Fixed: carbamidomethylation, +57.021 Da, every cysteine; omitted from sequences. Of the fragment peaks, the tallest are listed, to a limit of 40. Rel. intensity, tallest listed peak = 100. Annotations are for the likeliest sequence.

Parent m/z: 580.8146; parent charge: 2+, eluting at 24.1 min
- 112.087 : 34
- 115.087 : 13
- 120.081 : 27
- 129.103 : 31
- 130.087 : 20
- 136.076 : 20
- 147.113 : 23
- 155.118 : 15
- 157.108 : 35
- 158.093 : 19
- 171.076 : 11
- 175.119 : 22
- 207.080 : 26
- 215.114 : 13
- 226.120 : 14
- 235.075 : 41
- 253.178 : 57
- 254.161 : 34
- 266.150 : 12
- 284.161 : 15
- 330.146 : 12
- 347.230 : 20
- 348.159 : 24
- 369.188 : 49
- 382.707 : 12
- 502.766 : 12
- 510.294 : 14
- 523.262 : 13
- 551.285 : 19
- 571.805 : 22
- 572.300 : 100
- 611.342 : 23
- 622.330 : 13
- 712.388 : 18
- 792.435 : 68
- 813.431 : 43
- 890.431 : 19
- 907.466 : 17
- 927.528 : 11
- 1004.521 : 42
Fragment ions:
112.09  imm. R-NH3
120.08  imm. F
157.11  y1-H2O
158.09  y1-NH3
175.12  y1
215.11  y2-NH3
254.16  b2
369.19  b3
382.71  b8-H2O^2
502.77  y10^2
523.26  y5
571.81  precursor-H2O^2
572.30  precursor-NH3^2
622.33  y6
792.44  y8
890.43  y9-NH3
907.47  y9
1004.52  y10
Peptide call: RPDGLVSGFGR
Confidence in the match: 99%
Also possible: n/a
Mods: none | Chemical formula: C50H81N17O15 | Theoretical neutral mass: 1159.6098 Da | Explained intensity: 53% | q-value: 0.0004 | From protein: coagulation factor Xa (f10, A0A1S3MXE9) | Residues: 358-368 | Taxon: Salmo salar | Measured neutral mass: 1159.615 Da
Likely also present: M[+15.9949]SITTTYSLK, 2+, precursor 580.79. Ions: y1 147.11, b2 235.08, y3 347.23, b3 348.16, y4 510.29, y5 611.34, y6 712.39, y7 813.43

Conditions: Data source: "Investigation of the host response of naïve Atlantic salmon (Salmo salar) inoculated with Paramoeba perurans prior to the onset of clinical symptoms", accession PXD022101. Species: Salmo salar. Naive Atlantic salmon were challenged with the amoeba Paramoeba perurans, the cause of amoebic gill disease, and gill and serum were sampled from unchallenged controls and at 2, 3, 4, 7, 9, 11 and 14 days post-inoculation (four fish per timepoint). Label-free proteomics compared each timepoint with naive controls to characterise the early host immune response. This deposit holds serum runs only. Experimental condition: material: blood serum. Digestion: trypsin. Spectra were recorded on Q Exactive using HCD fragmentation.